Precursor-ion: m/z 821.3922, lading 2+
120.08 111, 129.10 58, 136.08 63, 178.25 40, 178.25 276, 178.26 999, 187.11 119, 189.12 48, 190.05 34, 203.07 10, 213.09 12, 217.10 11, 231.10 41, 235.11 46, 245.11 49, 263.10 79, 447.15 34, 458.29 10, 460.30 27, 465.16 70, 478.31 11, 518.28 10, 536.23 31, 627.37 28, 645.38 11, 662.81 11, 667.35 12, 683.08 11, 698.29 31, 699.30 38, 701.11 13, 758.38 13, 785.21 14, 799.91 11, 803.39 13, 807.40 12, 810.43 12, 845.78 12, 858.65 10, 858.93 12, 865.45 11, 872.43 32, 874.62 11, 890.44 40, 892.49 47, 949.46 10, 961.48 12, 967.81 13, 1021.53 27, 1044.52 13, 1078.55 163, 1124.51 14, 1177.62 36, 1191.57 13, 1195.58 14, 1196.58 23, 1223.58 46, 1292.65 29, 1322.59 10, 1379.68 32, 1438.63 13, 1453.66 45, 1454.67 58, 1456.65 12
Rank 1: FDSDVGEFRAVTELG, 99%
Mods: none
Chemical formula: C72H108N18O26
Theoretical neutral mass: 1640.7682 Da
Mass error: +1.0 ppm
Intensity explained: 29%
Bond coverage: 10 of 14
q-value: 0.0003
Precursor neutral mass: 1640.770 Da
Order taken from the database: F1-D2, F8-A10, L14-G15
Fragment matches:
y2: 189.12
y5: 518.28
y8: 892.49
y9: 1021.53
y10: 1078.55
y11: 1177.62
y12: 1292.65
y13: 1379.68
b2: 263.10
b4: 465.16
b10: 1124.51
b11: 1223.58
b12^2: 662.81
b13: 1453.66
b4-H2O: 447.15
a2: 235.11
a11: 1195.58
immonium F: 120.08
b13 13C: 1454.67

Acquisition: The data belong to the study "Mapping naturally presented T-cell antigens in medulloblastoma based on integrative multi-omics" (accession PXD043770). Sampled organism(s): Homo sapiens. Conditions of this sample: material: brain tumor tissue; clinical group: medulloblastoma; extract: HLA class II immunoprecipitation (Tü39 and L243). The samples were not digested with a protease. Spectra from Orbitrap Fusion Lumos, fragmentation method HCD.